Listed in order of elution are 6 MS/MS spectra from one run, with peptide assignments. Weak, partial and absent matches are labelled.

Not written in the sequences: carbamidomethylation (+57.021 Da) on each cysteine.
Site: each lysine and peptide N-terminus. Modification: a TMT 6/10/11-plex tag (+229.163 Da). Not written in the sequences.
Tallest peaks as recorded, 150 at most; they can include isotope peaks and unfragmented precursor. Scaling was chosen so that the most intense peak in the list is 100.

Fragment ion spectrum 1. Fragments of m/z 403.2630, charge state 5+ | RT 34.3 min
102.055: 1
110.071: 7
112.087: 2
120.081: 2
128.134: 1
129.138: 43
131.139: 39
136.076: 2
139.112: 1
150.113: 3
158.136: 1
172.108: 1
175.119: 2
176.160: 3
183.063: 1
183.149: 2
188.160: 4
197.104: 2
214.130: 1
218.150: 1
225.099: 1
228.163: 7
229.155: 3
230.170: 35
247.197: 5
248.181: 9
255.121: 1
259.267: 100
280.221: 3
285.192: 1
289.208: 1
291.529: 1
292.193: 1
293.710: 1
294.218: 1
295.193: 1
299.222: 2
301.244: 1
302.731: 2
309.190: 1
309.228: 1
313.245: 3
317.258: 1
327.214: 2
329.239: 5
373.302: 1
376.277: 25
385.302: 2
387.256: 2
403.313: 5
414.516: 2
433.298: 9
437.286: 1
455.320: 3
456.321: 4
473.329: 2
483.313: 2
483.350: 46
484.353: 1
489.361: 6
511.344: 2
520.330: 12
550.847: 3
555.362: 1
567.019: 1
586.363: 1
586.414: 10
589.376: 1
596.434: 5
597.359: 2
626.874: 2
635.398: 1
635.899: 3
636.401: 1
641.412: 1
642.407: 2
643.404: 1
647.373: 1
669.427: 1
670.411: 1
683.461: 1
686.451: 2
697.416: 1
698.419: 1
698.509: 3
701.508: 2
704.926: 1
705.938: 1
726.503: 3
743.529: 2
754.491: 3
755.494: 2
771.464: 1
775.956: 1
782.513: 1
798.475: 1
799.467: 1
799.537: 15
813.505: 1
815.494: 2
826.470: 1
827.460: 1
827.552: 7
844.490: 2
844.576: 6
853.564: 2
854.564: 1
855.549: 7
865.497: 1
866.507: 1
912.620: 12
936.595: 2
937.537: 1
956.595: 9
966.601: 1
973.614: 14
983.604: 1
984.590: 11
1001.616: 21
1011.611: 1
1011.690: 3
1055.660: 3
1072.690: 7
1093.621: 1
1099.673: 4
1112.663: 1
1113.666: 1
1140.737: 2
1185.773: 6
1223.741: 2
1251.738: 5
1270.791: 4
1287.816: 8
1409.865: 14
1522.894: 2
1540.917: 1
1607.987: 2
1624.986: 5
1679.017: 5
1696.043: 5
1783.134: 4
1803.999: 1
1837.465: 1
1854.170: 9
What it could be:
1. KREEVIGRPIK: 0.99
Ion assignments: 102.055 immonium E; 112.087 immonium R-NH3; 128.134 reporter ion; 129.138 reporter ion; 131.139 reporter ion; 230.170 whole tag; 291.529 b3^3; 293.710 y3^2; 294.218 b1^2; 327.214 internal IGR; 376.277 y1; 489.361 y2; 550.847 b5^2; 586.414 y3; 626.874 y9-NH3^2; 635.398 y9^2; 635.899 b7^2; 636.401 b7^2 isotope; 704.926 y10-NH3^2; 726.503 b2-NH3; 743.529 b2; 782.513 y5-NH3; 799.537 y5; 844.576 a3; 855.549 b3-NH3; 912.620 y6; 983.604 b4-H2O; 984.590 b4-NH3; 1001.616 b4; 1011.690 y7; 1140.737 y8; 1270.791 b7; 1409.865 b8-NH3

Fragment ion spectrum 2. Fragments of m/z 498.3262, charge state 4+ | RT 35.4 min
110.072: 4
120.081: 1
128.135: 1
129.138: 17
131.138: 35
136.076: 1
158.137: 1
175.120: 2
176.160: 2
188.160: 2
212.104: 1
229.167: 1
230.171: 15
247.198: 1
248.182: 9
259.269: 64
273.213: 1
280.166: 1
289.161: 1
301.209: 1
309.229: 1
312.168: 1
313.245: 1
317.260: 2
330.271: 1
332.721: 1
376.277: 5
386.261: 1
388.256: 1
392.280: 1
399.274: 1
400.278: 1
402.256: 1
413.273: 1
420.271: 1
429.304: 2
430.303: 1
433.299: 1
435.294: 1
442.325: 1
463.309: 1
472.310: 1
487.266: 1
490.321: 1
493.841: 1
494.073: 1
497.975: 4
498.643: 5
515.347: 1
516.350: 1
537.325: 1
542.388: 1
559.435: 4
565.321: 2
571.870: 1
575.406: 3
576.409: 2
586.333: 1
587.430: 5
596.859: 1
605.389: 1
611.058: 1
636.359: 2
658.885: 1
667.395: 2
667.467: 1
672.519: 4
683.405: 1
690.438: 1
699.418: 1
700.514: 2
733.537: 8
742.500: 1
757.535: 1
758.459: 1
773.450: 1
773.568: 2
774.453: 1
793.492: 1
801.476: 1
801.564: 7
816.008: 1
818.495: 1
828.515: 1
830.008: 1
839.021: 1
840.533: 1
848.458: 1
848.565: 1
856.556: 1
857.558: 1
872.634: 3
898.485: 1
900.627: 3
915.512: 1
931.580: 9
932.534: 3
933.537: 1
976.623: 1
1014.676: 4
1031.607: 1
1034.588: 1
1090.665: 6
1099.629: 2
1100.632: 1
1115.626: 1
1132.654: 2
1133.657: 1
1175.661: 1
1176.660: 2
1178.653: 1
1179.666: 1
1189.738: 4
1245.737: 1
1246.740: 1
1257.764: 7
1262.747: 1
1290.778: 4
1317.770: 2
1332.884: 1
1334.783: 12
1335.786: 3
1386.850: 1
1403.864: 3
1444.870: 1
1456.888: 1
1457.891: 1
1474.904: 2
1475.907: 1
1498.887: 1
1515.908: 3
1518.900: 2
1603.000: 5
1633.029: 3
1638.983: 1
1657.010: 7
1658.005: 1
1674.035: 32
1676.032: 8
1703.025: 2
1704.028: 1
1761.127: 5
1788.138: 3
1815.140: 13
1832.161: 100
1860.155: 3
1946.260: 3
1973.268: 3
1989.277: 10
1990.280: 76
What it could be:
1. KITVNQDKK: 0.90
Ion assignments: 128.135 reporter ion; 129.138 reporter ion; 131.138 reporter ion; 230.171 whole tag; 376.277 y1; 392.280 b3-H2O^2; 494.073 precursor-NH3^4; 537.325 y5-NH3^2; 559.435 a1; 571.870 b6^2; 587.430 b1; 672.519 a2; 700.514 b2; 733.537 y2; 773.568 a3; 801.564 b3; 848.565 y3; 872.634 a4; 900.627 b4; 976.623 y4; 1014.676 b5; 1090.665 y5; 1189.738 y6; 1257.764 b7; 1290.778 y7; 1386.850 y8-NH3; 1403.864 y8; 1990.280 precursor

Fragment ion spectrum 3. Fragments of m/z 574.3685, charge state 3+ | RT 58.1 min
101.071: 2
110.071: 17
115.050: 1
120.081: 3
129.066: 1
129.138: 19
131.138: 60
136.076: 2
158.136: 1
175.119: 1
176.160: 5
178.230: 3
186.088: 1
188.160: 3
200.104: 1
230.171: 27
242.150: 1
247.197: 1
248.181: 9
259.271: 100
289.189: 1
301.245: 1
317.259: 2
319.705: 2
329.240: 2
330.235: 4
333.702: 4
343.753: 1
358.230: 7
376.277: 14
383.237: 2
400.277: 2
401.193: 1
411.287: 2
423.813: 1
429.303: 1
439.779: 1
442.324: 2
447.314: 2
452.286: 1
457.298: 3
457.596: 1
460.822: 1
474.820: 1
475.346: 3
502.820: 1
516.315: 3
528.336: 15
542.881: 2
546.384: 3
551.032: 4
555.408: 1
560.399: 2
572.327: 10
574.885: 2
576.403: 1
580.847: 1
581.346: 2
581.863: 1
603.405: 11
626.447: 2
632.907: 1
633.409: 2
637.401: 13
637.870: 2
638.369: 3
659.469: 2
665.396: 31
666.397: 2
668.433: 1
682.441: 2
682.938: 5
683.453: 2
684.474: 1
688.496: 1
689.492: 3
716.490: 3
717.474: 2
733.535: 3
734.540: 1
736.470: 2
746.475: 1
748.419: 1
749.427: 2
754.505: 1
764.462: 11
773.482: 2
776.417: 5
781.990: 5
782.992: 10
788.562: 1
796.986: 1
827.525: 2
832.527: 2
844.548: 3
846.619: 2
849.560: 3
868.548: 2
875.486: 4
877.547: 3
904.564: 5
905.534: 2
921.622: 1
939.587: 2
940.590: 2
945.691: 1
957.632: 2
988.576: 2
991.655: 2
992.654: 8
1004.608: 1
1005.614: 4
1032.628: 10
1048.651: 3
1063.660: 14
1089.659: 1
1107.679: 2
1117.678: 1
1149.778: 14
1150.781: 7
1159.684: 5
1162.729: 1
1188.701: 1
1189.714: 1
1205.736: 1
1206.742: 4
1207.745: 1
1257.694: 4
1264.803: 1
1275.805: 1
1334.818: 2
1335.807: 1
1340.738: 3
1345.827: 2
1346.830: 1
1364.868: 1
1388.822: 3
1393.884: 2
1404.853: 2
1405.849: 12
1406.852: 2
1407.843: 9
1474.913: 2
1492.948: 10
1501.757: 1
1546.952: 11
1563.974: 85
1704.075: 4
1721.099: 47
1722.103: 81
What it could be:
1. QVDGFVIKK: 0.90
Ion assignments: 101.071 immonium Q; 120.081 immonium F; 129.138 reporter ion; 131.138 reporter ion; 230.171 whole tag; 330.235 a1; 358.230 b1; 376.277 y1; 423.813 y3^2; 429.303 a2; 457.298 b2; 572.327 b3; 632.907 y7^2; 682.441 y8^2; 733.535 y2; 734.540 y2 isotope; 748.419 a5; 776.417 b5; 846.619 y3; 875.486 b6; 945.691 y4; 988.576 b7; 1149.778 y6; 1150.781 y6 isotope; 1264.803 y7; 1345.827 b8; 1346.830 b8 isotope; 1721.099 precursor; 1722.103 precursor isotope

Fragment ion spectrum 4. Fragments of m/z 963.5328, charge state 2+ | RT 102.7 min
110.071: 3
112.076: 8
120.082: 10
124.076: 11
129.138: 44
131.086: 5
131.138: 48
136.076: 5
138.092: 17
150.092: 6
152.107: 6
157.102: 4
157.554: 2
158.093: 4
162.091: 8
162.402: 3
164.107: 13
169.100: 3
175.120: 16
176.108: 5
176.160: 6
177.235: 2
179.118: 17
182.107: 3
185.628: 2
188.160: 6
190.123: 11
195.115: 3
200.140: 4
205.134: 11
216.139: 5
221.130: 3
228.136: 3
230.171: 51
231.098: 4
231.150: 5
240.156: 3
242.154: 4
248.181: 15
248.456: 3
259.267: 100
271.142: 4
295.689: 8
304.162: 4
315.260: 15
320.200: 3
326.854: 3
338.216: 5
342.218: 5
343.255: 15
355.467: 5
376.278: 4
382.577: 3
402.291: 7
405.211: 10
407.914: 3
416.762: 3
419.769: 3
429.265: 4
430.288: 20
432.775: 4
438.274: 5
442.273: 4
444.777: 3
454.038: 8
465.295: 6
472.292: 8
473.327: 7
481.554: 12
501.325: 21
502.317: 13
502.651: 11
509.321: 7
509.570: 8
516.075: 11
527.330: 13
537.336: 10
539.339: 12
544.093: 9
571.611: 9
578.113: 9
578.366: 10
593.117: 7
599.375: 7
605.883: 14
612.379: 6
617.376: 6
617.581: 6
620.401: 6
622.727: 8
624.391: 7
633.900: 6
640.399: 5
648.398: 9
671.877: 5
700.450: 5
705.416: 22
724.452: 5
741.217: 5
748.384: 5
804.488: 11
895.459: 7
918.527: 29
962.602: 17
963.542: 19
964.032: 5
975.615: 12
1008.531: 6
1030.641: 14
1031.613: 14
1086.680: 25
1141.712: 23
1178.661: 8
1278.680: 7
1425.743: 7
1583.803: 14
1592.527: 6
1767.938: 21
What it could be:
1. LSAFGVNIFTLETER: 0.99
Ion assignments: 120.082 immonium F; 129.138 reporter ion; 131.138 reporter ion; 158.093 y1-NH3; 175.120 y1; 230.171 whole tag; 271.142 internal GVN; 304.162 y2; 315.260 a1; 343.255 b1; 402.291 a2; 405.211 y3; 430.288 b2; 473.327 a3; 501.325 b3; 620.401 a4; 648.398 b4; 705.416 b5; 748.384 y6; 804.488 b6; 895.459 y7; 918.527 b7; 1008.531 y8; 1031.613 b8; 1278.680 y11; 1425.743 y12; 1583.803 y14

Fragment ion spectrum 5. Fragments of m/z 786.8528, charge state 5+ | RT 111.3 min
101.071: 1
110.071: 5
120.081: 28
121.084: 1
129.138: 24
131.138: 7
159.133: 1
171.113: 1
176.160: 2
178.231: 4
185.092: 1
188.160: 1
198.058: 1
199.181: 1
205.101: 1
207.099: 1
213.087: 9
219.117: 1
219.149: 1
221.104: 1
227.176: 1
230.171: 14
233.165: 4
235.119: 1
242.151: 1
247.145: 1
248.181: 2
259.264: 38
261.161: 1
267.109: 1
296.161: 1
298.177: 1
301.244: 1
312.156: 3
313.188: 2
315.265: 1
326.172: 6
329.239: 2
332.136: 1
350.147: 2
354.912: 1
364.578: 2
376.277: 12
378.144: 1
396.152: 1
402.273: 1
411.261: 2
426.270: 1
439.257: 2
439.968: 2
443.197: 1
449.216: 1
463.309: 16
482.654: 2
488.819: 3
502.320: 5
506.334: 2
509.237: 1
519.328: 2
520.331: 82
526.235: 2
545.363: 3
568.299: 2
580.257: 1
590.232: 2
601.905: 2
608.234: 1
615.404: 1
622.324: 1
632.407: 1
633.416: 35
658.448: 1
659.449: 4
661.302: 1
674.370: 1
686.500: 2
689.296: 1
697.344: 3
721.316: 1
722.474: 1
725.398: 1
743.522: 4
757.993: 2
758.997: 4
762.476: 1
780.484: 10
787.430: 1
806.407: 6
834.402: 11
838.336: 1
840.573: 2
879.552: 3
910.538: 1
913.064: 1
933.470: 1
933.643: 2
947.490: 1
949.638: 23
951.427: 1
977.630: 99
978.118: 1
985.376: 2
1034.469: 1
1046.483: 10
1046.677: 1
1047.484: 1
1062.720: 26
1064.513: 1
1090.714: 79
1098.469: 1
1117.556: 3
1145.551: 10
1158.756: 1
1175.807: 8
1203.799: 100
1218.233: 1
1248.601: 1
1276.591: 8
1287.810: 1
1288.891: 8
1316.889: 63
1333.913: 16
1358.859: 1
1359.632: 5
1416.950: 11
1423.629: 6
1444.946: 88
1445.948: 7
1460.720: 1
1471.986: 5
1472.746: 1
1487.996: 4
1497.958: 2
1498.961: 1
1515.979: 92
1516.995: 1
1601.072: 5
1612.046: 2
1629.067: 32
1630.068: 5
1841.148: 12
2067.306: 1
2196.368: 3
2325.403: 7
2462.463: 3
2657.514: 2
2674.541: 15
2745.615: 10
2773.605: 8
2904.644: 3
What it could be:
1. VKGPHILLQALPDIIEEHPDVMM(+15.99)VFIGSK: 0.80
2. VKGPHILLQALPDIIEEHPDVM(+15.99)MVFIGSK: 0.15
Ion assignments for the leading candidate: 101.071 immonium Q; 110.071 immonium H; 120.081 immonium F; 121.084 immonium F isotope; 129.138 reporter ion; 131.138 reporter ion; 171.113 internal IG; 185.092 internal PD-CO; 199.181 internal IL-CO; 213.087 internal PD; 219.149 internal VF-CO; 227.176 internal IL; 230.171 whole tag; 233.165 internal FI-CO; 235.119 internal PH; 242.151 internal LQ; 247.145 internal VF; 261.161 internal FI; 267.109 internal EH; 301.244 a1; 312.156 internal PDV; 313.188 internal LQA; 326.172 internal LPD; 329.239 b1; 350.147 internal HPD; 376.277 y1; 378.144 internal EEH-H2O; 396.152 internal EEH; 426.270 internal LLQA; 439.257 internal LPDI; 443.197 internal PDVM; 449.216 internal HPDV; 463.309 y2; 502.320 y3-H2O; 509.237 internal IEEH; 520.331 y3; 568.299 internal PDIIE; 590.232 internal PDVMM(+15.99); 615.404 y4-H2O; 633.416 y4; 686.500 b2; 697.344 internal PDIIEE; 743.522 b3; 762.476 y5-H2O; 780.484 y5; 840.573 b4; 879.552 y6; 949.638 a5; 977.630 b5; 1062.720 a6; 1090.714 b6; 1175.807 a7; 1203.799 b7; 1288.891 a8; 1316.889 b8; 1416.950 a9; 1444.946 b9; 1445.948 b9 isotope; 1487.996 a10; 1497.958 b10-H2O; 1498.961 b10-H2O isotope; 1515.979 b10; 1601.072 a11; 1612.046 b11-NH3; 1629.067 b11; 1630.068 b11 isotope; 1841.148 b13; 2067.306 b15; 2196.368 b16; 2325.403 b17; 2462.463 b18; 2657.514 b20-NH3; 2674.541 b20; 2745.615 a21; 2773.605 b21; 2904.644 b22

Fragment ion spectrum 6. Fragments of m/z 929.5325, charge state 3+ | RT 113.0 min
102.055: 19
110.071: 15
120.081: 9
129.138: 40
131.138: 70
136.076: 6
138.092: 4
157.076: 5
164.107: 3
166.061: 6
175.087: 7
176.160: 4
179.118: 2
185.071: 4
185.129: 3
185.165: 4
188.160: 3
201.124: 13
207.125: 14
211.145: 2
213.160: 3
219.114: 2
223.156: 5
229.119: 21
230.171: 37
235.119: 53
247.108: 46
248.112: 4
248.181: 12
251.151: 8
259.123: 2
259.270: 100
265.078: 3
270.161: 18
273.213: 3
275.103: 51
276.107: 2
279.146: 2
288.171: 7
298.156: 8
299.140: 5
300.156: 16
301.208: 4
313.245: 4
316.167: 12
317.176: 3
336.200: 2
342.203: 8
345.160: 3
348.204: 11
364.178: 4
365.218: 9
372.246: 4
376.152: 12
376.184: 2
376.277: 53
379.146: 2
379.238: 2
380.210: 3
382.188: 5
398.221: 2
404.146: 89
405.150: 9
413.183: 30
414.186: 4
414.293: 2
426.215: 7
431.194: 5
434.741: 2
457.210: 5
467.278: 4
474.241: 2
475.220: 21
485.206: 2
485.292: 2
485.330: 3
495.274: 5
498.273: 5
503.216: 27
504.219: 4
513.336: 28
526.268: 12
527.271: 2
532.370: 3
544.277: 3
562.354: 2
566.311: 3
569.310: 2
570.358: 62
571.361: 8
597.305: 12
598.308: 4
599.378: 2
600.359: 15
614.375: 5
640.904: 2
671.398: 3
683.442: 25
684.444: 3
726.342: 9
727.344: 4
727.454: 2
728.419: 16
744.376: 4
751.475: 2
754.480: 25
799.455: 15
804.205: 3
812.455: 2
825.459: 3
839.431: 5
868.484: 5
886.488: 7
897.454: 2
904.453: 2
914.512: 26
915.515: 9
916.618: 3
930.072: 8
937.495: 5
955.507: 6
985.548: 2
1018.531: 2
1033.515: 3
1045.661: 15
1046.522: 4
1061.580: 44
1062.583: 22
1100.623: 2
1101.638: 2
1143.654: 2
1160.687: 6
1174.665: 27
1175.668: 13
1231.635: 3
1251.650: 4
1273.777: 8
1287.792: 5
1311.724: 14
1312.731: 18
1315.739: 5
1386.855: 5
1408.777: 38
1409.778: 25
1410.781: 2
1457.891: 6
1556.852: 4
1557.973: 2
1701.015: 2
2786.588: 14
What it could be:
1. AALDAGASCLAVAILDEAISLRK: 0.90
Ion assignments: 102.055 immonium E; 129.138 reporter ion; 131.138 reporter ion; 230.171 whole tag; 273.213 a1; 301.208 b1; 372.246 b2; 376.277 y1; 414.293 y5-H2O^2; 485.330 b3; 600.359 b4; 671.398 b5; 728.419 b6; 799.455 b7; 868.484 b8-H2O; 886.488 b8; 916.618 y6; 1045.661 y7; 1046.522 b9; 1143.654 y8-NH3; 1160.687 y8; 1273.777 y9; 1386.855 y10; 1457.891 y11; 2786.588 precursor

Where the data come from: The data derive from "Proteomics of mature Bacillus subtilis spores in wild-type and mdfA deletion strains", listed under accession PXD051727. Sample from Bacillus subtilis PY79. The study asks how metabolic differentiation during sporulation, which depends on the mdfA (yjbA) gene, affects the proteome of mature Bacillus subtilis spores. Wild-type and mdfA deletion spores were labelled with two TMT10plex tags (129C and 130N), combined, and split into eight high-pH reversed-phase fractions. Protease used: trypsin. Spectra from Orbitrap Fusion.